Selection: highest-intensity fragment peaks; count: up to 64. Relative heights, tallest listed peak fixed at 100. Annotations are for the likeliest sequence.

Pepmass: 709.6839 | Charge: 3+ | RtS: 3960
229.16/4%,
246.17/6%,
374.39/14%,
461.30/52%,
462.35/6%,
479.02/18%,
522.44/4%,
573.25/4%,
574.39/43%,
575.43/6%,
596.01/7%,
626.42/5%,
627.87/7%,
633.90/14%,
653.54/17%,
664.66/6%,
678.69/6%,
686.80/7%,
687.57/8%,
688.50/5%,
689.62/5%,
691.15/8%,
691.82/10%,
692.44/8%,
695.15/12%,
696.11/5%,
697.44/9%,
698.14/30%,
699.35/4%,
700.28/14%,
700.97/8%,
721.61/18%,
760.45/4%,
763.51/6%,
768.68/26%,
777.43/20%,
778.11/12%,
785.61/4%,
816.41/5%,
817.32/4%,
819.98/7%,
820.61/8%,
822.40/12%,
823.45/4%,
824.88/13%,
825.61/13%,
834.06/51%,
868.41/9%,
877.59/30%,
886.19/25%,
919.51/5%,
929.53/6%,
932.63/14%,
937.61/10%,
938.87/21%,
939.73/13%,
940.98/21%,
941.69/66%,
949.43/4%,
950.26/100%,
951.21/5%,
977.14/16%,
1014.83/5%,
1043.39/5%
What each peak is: 246.17 y2, 374.39 y3, 461.30 y4, 462.35 y4 13C, 522.44 b10(2+), 573.25 b6, 574.39 y5, 575.43 y5 13C, 596.01 b11(2+), 633.90 y17(3+), 653.54 b12(2+), 695.15 b13-H2O(2+), 721.61 y6, 777.43 b14(2+), 778.11 y13(2+), 816.41 b8, 822.40 y7, 823.45 y7 13C, 834.06 b15(2+), 886.19 y15(2+), 919.51 y8-H2O, 929.53 b9, 932.63 b17-H2O(2+), 937.61 y8, 941.69 b17(2+), 950.26 y17(2+), 977.14 b18(2+), 1014.83 y18(2+), 1043.39 b10
Possible sequences:
1. VEGASEDKINFDTFLSQAR - 99%
PTMs: none
Precursor error: +0.9 ppm
Matched intensity: 61%
Cleavages seen: 15 of 18
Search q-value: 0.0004
Protein: EF-hand domain-containing protein (CGI_10002180, K1Q101)
Residues: 108-126
Neutral mass: 2126.030 Da

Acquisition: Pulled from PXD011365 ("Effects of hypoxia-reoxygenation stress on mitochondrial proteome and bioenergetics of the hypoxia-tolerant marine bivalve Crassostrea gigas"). The sample was prepared from Magallana gigas. Sample details: material: gill mitochondria. The proteins underwent trypsin digestion. Peptides were fragmented with CID. Expect fragment mass errors of up to 0.5 m/z.